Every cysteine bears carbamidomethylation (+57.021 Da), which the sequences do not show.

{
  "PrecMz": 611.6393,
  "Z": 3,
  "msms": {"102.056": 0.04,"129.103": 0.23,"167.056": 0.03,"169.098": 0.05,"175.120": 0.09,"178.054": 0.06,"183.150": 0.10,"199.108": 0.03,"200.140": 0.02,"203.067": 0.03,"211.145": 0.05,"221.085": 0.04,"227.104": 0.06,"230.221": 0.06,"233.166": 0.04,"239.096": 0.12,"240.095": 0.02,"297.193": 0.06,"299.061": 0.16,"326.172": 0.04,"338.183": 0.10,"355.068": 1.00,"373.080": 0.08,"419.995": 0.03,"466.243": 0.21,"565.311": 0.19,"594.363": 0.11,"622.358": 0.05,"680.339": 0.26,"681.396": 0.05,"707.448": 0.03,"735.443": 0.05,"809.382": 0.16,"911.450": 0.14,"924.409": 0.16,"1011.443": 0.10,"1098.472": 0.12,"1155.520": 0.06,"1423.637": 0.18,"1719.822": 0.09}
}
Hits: {"LPAKPEVSSDEDVQYR": "99%"}
Theoretical neutral mass: 1831.8952 Da; Share of listed intensity explained: 50%; Taxon: Mus musculus; Precursor neutral mass: 1831.896 Da; Residues the ladder does not order: A3-K4, P5-V7
Peak identities: 175.120 is y1; 338.183 is y2; 466.243 is y3; 565.311 is y4; 680.339 is y5; 809.382 is y6; 924.409 is y7; 1011.443 is y8; 1098.472 is y9; 1423.637 is y12; 1719.822 is y15; 211.145 is b2; 735.443 is b7; 183.150 is a2; 707.448 is a7; 169.098 is internal PA; 199.108 is internal PE-CO; 200.140 is internal AK; 203.067 is internal SD; 227.104 is internal PE; 297.193 is internal PAK; 326.172 is internal PEV; 622.358 is internal PAKPEV; 102.056 is imm. E

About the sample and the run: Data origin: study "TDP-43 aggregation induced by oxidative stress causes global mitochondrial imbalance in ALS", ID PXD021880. Organism: Mus musculus. Peptides were produced with trypsin as the protease. The mass spectrometer was Q Exactive HF. The software merged each recognised isotope cluster into one peak at charge 1.